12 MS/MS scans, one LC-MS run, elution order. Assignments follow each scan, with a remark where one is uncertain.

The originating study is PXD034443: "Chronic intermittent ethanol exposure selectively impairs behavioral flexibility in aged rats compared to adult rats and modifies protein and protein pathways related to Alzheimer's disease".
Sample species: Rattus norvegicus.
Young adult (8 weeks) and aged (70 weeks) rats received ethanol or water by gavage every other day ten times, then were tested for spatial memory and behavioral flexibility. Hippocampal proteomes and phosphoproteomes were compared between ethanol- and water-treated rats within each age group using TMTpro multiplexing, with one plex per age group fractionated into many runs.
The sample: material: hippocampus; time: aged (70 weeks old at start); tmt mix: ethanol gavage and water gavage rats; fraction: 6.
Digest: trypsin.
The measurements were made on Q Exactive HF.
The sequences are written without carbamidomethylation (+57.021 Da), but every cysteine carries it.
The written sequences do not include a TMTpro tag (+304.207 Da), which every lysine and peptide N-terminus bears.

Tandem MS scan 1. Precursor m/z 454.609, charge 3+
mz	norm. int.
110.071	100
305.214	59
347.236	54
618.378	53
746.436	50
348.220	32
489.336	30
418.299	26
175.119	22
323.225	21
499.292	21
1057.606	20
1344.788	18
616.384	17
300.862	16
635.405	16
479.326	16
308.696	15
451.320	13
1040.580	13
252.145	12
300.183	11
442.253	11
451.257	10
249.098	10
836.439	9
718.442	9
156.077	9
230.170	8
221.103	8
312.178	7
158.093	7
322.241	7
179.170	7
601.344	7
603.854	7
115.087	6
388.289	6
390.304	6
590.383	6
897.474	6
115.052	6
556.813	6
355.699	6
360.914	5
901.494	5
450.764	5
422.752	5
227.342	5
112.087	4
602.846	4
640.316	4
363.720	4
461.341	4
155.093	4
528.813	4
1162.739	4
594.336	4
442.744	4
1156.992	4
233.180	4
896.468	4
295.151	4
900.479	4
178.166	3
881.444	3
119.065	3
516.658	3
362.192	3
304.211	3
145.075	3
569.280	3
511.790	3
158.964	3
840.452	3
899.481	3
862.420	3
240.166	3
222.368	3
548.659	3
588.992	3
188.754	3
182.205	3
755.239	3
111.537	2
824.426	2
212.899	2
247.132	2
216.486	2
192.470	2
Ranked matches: not identified

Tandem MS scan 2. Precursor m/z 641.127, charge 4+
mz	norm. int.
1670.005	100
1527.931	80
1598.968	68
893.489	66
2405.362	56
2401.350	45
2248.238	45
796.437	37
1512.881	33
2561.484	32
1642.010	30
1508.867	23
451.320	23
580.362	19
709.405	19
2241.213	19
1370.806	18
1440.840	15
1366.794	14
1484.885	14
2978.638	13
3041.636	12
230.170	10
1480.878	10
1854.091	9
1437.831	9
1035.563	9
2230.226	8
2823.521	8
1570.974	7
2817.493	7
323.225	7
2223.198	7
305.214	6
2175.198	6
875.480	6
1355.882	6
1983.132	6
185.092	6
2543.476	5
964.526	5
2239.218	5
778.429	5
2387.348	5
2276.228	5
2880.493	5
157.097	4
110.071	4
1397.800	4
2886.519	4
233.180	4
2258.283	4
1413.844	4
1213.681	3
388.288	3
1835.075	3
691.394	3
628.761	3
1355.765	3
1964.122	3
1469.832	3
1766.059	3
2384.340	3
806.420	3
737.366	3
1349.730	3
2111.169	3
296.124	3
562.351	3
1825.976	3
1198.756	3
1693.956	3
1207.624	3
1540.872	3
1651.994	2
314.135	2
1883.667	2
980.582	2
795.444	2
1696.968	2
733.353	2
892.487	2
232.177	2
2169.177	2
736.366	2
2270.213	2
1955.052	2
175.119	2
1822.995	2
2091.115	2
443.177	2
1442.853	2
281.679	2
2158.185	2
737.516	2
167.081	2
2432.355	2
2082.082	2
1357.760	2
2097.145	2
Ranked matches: unassigned

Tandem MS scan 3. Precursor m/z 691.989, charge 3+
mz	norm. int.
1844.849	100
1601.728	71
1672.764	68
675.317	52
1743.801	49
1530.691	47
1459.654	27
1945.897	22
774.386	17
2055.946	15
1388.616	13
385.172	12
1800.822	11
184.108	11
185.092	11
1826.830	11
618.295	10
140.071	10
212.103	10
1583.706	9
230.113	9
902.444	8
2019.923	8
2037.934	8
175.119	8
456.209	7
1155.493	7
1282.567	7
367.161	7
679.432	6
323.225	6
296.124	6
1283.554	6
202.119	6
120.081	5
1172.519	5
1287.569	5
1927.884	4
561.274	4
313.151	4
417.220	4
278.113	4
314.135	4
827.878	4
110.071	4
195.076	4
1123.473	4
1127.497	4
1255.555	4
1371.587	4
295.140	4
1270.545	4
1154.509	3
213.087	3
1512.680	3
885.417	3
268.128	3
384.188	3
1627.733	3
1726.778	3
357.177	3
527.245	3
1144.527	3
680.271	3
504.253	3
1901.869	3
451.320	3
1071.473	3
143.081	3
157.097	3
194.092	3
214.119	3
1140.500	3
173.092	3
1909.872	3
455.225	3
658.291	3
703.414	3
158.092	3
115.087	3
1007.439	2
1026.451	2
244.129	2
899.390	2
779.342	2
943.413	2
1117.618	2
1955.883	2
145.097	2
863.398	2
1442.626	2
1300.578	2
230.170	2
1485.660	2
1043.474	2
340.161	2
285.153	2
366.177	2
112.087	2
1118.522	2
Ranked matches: not identified

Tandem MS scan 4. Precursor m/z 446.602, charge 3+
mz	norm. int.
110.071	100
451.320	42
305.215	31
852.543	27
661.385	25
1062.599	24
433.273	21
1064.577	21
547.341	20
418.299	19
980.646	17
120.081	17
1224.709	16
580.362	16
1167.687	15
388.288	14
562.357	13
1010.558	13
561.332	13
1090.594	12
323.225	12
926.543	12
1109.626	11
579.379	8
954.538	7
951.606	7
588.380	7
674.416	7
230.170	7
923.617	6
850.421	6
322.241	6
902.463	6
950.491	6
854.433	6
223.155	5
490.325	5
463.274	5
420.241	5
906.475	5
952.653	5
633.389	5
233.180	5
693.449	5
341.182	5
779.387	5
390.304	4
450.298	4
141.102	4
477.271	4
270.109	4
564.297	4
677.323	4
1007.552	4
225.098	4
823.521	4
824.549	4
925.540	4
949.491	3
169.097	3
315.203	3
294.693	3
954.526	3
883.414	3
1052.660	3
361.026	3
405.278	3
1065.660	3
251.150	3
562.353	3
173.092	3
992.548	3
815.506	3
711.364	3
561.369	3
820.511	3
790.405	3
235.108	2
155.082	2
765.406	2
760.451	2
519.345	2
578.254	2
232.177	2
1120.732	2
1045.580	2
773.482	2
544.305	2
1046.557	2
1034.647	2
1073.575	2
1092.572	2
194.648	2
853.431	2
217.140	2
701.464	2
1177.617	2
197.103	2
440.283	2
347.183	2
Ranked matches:
#1 DGLAPEK (prob. 0.80)
Annotated peaks: y1 = 451.32, intact tag = 305.22, b4 = 661.39, y2 = 580.36, b1 = 420.24, a4 = 633.39, a3 = 562.35

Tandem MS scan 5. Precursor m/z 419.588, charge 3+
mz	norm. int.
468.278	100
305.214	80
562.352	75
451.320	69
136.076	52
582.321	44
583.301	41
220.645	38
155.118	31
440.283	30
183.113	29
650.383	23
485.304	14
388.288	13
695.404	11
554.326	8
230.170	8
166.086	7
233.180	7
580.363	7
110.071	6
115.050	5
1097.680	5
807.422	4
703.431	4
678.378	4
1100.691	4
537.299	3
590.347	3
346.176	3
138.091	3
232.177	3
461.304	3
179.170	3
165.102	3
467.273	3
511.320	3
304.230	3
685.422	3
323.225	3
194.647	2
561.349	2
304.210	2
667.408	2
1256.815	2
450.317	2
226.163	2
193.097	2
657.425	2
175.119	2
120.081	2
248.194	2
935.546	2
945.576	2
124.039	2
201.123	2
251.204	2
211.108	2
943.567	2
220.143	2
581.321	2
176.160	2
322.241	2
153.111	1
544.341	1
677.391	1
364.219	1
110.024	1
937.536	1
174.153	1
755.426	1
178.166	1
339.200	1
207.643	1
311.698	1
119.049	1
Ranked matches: no confident match

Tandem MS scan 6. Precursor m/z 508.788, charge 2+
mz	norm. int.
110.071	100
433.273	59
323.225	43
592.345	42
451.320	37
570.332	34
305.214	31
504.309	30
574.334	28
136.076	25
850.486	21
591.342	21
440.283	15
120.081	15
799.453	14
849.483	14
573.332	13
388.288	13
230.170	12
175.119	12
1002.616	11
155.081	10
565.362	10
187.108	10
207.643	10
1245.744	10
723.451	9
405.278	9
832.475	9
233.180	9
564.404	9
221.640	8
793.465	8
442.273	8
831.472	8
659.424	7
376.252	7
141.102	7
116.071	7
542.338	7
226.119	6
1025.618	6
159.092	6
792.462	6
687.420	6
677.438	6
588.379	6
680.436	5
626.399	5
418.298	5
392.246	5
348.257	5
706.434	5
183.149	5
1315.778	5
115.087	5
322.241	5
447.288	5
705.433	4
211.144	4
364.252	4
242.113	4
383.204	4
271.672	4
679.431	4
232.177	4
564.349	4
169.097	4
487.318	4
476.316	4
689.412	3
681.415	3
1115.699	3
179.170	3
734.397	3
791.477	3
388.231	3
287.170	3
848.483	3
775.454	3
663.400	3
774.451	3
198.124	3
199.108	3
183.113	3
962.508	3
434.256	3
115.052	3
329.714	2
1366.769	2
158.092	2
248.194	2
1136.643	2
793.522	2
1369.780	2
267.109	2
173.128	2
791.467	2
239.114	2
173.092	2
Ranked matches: none found

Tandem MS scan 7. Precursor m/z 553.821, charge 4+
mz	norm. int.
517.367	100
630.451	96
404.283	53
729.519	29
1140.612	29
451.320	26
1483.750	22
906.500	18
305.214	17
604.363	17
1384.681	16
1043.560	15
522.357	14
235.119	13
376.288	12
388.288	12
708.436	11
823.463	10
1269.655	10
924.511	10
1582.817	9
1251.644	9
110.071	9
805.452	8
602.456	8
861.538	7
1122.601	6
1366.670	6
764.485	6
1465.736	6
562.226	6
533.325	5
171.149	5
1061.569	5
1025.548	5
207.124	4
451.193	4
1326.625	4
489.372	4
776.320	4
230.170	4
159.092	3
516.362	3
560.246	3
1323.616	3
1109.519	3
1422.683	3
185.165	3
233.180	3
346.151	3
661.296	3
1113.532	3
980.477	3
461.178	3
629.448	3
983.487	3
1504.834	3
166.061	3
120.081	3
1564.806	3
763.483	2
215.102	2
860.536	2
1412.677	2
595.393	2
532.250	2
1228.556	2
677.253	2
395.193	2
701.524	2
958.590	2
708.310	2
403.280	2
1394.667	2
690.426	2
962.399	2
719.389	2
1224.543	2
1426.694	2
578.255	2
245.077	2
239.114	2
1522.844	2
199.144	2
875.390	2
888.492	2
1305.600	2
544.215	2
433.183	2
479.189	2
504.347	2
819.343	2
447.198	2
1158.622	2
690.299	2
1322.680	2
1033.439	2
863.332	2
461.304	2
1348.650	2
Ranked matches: unidentified

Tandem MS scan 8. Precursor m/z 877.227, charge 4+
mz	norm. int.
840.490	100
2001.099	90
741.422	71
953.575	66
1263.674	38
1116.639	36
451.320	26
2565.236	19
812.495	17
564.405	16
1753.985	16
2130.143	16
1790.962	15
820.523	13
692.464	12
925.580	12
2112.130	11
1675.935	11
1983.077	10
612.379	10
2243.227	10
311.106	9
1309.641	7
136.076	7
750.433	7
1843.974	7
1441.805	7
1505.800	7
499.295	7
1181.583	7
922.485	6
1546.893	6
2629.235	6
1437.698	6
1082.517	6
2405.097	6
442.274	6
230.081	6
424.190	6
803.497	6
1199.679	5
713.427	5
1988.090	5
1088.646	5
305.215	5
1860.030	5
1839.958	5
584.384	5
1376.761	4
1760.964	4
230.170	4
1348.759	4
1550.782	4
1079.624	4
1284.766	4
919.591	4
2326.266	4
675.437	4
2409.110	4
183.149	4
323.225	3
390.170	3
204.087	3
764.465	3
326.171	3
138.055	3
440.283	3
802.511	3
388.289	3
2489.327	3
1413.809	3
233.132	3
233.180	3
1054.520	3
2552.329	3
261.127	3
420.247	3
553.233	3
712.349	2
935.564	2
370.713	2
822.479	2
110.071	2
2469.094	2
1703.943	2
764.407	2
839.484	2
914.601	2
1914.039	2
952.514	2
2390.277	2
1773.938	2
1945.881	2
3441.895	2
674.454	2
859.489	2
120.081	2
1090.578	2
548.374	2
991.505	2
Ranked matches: no confident match

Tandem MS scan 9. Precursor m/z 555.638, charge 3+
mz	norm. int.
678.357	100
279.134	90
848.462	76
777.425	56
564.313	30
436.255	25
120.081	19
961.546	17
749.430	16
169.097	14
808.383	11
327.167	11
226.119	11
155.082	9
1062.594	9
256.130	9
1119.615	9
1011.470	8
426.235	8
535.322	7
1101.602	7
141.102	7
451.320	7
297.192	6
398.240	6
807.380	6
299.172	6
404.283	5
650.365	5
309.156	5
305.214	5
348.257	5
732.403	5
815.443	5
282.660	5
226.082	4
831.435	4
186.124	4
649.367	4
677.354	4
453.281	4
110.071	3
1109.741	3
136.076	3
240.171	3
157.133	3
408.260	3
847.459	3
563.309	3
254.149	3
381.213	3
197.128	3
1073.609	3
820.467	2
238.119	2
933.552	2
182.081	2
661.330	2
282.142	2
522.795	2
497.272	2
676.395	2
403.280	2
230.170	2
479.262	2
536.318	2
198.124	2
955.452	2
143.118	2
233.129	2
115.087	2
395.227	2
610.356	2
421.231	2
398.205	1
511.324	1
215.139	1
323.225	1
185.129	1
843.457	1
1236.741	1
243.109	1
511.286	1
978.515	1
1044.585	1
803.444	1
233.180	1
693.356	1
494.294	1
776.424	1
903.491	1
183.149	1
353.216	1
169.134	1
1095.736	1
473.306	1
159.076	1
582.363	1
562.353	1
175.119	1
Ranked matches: none found

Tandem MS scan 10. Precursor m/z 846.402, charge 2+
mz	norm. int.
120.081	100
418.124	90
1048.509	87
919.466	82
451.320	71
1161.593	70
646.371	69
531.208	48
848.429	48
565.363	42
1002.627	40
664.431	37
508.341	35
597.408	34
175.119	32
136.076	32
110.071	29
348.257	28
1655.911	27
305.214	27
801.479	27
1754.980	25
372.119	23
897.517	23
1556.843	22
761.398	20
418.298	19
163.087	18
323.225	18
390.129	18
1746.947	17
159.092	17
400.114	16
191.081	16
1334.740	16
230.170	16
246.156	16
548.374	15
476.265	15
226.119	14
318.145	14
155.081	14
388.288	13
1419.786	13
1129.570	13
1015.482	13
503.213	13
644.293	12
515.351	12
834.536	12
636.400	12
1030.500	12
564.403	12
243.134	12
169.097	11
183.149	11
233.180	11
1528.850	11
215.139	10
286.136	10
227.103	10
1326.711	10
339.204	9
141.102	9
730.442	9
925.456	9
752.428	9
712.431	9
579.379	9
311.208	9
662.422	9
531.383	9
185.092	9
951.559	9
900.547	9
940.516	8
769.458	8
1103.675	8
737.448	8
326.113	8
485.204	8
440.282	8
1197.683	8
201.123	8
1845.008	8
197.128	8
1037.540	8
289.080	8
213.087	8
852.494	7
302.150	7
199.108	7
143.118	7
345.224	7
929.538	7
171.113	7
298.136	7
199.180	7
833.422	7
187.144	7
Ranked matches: unassigned

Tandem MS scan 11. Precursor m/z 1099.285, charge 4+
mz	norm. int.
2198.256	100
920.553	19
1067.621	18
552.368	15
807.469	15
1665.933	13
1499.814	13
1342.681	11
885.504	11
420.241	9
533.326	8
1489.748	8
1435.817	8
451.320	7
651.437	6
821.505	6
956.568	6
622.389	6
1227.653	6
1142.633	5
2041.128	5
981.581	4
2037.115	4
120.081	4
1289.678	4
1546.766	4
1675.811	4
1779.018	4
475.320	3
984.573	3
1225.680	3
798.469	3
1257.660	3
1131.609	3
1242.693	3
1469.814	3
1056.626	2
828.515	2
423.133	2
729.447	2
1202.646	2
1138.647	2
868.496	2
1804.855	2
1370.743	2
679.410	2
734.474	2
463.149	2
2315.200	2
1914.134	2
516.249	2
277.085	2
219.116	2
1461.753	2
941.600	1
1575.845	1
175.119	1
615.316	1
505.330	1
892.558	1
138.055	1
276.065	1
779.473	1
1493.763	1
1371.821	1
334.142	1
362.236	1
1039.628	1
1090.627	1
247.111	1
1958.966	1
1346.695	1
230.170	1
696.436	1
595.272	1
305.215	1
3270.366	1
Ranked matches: none found

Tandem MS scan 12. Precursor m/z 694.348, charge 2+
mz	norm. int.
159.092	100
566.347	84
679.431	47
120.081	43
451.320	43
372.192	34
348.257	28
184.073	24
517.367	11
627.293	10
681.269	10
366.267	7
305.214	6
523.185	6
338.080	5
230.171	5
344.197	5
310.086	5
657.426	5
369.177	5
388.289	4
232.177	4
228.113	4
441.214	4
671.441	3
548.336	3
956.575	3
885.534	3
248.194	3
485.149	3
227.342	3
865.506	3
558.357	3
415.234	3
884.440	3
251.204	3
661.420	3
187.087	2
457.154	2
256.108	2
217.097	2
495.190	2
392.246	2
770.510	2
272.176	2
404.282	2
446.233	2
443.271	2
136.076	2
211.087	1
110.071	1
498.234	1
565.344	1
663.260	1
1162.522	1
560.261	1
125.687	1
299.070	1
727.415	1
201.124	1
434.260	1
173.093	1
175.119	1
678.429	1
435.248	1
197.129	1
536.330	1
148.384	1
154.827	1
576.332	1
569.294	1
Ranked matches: unassigned